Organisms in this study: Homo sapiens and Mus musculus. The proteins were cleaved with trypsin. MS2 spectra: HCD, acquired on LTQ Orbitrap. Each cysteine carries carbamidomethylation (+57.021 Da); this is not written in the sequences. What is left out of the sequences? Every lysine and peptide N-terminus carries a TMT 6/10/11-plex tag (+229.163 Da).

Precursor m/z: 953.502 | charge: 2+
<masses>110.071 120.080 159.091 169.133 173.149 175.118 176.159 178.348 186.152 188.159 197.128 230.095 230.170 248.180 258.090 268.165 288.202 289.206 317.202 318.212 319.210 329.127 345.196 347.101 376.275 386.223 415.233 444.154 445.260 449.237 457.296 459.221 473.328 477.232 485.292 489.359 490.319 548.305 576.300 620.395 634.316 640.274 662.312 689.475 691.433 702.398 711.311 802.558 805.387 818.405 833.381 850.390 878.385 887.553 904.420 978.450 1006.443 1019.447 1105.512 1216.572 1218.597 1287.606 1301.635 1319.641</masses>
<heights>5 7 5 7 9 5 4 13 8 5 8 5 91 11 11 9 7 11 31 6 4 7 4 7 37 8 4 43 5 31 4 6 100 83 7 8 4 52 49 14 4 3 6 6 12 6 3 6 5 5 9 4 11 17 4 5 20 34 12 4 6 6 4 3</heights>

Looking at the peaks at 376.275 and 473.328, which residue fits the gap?
Observed 97.053, residue mass 97.053, matched to proline (P).

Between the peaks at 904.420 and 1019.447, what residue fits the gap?
A difference of 115.027 is observed; it matches aspartate (D), residue mass 115.027.

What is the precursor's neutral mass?
Subtract 1.00728 from the m/z and multiply the result by 2: 1904.989 Da.

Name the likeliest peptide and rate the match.
SCVPCADPVAFPK, very strong

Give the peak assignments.
- immonium F, 120.080
- internal VP-CO, 169.133
- internal VP, 197.128
- internal PC-CO, 230.095
- tag ion, 230.170
- internal PC, 258.090
- internal PVA, 268.165
- a1, 289.206
- b1, 317.202
- internal PCA, 329.127
- internal CAD, 347.101
- y1, 376.275
- internal PVAF, 415.233
- internal PCAD, 444.154
- a2, 449.237
- b2-H2O, 459.221
- y2, 473.328
- b2, 477.232
- a3, 548.305
- b3, 576.300
- y3, 620.395
- internal PCADPV, 640.274
- y4, 691.433
- a5, 805.387
- b5, 833.381
- y6, 887.553
- b6, 904.420
- b7, 1019.447

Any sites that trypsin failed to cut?
None present.

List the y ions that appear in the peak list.
y1, y2, y3, y4 and y6.

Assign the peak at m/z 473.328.
Assignment for m/z 473.328: y2, i.e. the last 2 residues (PK), charge 1+.

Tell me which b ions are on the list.
b1, b2, b3, b5, b6 and b7.